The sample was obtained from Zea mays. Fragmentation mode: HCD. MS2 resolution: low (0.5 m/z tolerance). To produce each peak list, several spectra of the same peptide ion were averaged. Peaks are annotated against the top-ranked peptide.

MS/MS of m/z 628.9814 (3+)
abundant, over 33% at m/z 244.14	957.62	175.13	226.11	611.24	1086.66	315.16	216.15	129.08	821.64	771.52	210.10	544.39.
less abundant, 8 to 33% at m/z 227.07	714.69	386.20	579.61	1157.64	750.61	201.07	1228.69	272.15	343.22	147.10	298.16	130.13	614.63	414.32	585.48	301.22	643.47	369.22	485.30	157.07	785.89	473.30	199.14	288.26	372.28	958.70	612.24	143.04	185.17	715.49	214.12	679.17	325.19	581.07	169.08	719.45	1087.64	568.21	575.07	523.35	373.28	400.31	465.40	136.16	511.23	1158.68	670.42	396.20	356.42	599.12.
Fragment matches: 147.10 y1 | 372.28 y3 | 473.30 y4 | 544.39 y5 | 643.47 y6 | 771.52 y8 | 957.62 y10 | 1086.66 y11 | 1157.64 y12 | 579.61 y12^2 | 1228.69 y13 | 750.61 y16^2 | 785.89 y17^2 | 315.16 b3 | 386.20 b4 | 129.08 y1-H2O | 670.42 y14-H2O^2 | 298.16 b3-NH3 | 369.22 b4-NH3 | 511.23 b6-NH3 | 216.15 a2 | 226.11 b2-H2O or y2-H2O | 244.14 b2 or y2 | 714.69 y15^2 or y7 | 821.64 y18^2 or b18^2 | 958.70 y10 iso1 | 1087.64 y11 iso1 | 1158.68 y12 iso1
Candidate: NEAAAAEAAEGEGAVATKPK
Probability: 0.99
Chemical formula: C78H129N23O31
Bonds covered: 12 of 19